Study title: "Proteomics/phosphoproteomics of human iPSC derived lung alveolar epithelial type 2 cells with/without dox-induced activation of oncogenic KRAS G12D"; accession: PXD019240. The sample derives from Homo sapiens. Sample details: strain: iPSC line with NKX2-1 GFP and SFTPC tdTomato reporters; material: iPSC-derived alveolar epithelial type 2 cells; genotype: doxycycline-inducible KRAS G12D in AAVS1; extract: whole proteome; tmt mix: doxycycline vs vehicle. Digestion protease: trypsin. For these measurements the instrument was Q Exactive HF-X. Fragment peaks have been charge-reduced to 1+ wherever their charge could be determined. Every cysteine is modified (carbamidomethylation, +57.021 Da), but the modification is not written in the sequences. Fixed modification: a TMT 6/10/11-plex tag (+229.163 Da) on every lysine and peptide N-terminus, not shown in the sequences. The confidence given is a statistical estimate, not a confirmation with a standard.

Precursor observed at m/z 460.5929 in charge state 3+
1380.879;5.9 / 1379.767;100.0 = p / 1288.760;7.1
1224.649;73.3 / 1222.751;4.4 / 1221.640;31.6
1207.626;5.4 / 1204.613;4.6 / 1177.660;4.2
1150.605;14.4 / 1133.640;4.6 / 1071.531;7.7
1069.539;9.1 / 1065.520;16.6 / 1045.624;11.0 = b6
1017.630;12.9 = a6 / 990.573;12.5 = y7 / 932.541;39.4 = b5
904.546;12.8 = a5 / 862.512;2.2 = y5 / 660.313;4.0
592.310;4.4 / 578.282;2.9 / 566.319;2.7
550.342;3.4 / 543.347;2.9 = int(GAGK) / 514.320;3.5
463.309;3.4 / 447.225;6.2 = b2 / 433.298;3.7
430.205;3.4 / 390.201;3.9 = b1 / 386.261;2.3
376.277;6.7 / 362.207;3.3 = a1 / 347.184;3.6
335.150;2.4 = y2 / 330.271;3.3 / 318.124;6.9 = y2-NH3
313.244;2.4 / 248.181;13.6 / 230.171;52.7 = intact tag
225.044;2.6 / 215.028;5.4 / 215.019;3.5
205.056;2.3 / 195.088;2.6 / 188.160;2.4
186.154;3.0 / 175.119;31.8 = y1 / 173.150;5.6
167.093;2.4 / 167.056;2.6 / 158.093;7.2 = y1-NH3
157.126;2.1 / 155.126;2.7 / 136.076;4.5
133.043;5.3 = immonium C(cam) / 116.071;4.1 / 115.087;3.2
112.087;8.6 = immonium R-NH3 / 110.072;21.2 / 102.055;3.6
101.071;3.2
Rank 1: CGAGKICR
Conf.: 0.99
Modifications: only the fixed ones
Matched intensity: 49%
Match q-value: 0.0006
Source protein: Disintegrin and metalloproteinase domain-containing protein 9 (ADAM9, Q13443)
Residues: 623-630
Species: Homo sapiens
Precursor neutral mass: 1378.757 Da
Residues the ladder does not order: G4-K5